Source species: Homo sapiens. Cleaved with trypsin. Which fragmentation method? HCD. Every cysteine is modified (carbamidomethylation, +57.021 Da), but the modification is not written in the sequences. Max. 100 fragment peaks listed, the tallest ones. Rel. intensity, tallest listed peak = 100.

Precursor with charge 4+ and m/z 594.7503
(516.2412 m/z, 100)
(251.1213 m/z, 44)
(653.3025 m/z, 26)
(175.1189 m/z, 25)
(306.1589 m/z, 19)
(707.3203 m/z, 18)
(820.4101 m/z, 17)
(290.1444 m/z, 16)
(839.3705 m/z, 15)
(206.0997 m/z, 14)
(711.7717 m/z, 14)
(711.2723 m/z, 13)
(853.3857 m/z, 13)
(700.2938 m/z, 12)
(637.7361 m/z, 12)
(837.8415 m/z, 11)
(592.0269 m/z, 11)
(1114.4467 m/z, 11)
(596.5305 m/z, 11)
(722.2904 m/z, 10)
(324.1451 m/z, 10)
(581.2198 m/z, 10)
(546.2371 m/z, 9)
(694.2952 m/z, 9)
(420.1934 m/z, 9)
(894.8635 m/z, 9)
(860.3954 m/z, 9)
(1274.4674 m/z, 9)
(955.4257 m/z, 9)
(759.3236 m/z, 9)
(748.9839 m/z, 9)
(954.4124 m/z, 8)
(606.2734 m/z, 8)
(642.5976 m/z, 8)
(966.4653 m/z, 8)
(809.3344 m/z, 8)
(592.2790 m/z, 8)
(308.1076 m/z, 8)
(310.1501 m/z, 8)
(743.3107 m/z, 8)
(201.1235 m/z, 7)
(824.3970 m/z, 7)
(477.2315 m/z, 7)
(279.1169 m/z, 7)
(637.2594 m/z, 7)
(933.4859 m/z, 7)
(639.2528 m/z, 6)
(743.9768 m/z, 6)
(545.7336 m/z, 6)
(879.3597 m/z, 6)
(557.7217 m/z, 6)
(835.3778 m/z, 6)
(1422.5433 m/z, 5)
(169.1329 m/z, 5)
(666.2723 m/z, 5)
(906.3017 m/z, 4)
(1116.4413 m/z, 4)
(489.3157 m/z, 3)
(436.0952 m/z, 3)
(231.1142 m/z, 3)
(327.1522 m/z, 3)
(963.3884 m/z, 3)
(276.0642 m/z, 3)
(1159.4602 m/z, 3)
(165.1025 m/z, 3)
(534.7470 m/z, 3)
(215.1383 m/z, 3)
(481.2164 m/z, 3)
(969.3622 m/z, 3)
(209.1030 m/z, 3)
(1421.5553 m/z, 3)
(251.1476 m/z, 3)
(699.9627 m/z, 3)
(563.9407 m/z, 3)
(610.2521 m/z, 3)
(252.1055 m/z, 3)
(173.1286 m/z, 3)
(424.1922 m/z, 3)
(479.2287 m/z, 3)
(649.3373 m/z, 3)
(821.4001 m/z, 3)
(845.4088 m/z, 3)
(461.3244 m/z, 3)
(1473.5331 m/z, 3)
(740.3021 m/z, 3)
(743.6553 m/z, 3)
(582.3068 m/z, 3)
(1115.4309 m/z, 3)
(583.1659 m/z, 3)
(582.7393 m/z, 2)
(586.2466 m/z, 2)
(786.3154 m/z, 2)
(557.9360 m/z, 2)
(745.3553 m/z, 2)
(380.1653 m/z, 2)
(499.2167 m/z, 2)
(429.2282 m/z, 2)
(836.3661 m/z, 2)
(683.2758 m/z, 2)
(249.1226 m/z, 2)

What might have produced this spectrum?
MFTAHNGPVFCCDWHPEDR, 99%

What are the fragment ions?
ion	m/z
y1	175.1189
AH internal	209.1030
FT-H2O internal	231.1142
FT internal	249.1226
a2	251.1213
CD internal	276.0642
b2	279.1169
y2	290.1444
FC internal	308.1076
TAH internal	310.1501
WH internal	324.1451
y5²⁺	327.1522
b3	380.1653
y6²⁺	420.1934
TAHN internal	424.1922
CCD internal	436.0952
y4-NH3	499.2167
y4	516.2412
y8²⁺	557.7217
FCCD internal	583.1659
y9²⁺	637.7361
y15³⁺	642.5976
y5	653.3025
y16³⁺	666.2723
y17³⁺	699.9627
y10²⁺	711.2723
y10²⁺ 13C	711.7717
y18³⁺	748.9839
b7	759.3236
y12²⁺	809.3344
y13²⁺	837.8415
y6	839.3705
y14²⁺	894.8635
y7	954.4124
y15²⁺	963.3884
y8	1114.4467
y9	1274.4674
y10	1421.5553